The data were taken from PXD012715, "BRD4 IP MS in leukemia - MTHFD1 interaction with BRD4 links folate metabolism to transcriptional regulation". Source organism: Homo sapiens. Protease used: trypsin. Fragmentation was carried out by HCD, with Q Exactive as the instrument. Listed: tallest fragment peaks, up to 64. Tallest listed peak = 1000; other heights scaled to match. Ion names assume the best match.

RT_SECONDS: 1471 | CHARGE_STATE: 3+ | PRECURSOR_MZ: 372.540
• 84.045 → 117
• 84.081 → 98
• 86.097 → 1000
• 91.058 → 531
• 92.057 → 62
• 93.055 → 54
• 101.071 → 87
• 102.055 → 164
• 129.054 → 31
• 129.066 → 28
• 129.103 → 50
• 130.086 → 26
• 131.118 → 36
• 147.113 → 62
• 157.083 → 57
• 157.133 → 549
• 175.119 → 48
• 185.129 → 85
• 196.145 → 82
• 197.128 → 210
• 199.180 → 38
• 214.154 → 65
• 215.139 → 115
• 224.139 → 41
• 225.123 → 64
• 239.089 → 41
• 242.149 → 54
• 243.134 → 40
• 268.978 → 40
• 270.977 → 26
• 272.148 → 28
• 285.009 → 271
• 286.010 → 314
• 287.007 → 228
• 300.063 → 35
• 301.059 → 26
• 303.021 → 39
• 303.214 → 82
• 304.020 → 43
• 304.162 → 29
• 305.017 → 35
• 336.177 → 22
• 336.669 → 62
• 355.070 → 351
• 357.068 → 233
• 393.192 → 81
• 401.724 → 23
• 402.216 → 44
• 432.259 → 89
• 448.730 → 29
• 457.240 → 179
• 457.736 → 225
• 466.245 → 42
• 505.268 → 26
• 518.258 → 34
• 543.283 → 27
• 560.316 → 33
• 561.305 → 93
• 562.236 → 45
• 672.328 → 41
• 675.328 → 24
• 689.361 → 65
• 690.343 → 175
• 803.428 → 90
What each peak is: y1 147.113, y2 303.214, y3 432.259, y4 561.305, y5 690.343, y6 803.428, y6^2 402.216, y7^2 466.245, b2 185.129, y1-H2O 129.103, y1-NH3 130.086, y4-H2O 543.283, y4-H2O^2 272.148, y5-H2O 672.328, y5-H2O^2 336.669, y7-H2O^2 457.240, y7-NH3^2 457.736, a2 157.133, int. LQ-CO 214.154, int. LE-CO 215.139, int. LE-H2O 225.123, int. LQ 242.149, int. LE 243.134, imm(E-H2O) 84.045, imm(K-NH3) 84.081, imm(L/I) 86.097, imm(Q) 101.071, imm(E) 102.055
Leading candidate: ALQLEEERK
P(correct): 99%
Formula: C47H82N14O17
Calculated monoisotopic mass: 1114.5982 Da
Share of listed intensity explained: 53%
Cleavages seen: 7 of 8
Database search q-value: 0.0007
Organism: Homo sapiens
Precursor neutral mass: 1114.598 Da
Residues the ladder does not order: A1-L2